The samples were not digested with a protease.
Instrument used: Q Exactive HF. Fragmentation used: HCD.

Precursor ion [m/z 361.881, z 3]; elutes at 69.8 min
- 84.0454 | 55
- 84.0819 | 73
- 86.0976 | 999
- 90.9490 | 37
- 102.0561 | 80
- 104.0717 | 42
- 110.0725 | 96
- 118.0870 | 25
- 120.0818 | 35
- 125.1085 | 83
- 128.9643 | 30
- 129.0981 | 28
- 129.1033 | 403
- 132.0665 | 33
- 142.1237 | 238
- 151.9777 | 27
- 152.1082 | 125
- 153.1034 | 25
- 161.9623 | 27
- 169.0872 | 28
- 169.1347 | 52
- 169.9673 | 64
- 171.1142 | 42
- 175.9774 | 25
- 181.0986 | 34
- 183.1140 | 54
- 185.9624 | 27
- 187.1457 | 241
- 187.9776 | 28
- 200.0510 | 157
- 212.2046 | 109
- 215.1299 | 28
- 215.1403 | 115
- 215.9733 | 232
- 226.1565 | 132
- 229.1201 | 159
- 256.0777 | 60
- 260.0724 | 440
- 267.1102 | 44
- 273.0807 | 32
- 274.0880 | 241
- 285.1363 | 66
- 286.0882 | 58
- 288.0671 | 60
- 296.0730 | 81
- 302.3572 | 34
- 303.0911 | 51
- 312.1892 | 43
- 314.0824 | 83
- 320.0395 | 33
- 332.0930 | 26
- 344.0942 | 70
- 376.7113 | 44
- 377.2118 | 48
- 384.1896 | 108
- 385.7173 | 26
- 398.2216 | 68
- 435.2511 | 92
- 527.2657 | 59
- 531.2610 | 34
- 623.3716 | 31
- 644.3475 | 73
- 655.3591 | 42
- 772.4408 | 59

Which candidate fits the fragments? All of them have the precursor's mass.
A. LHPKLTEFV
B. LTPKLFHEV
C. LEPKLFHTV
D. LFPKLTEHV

B. Matched fragment ions of the b and y series: 1 for A, 7 for B, 1 for C and 2 for D.

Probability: 99%
What each peak is: E-H2O immonium at 84.0454 | K-NH3 immonium at 84.0819 | L/I immonium at 86.0976 | E immonium at 102.0561 | H immonium at 110.0725 | y1 at 118.0870 | F immonium at 120.0818 | a2 at 187.1457 | b2 at 215.1403 | y2-H2O at 229.1201 | y3 at 384.1896 | internal LFH at 398.2216 | y7(2+) at 435.2511 | internal LFHE at 527.2657 | y4 at 531.2610 | internal PKLFH at 623.3716 | y5 at 644.3475 | y6 at 772.4408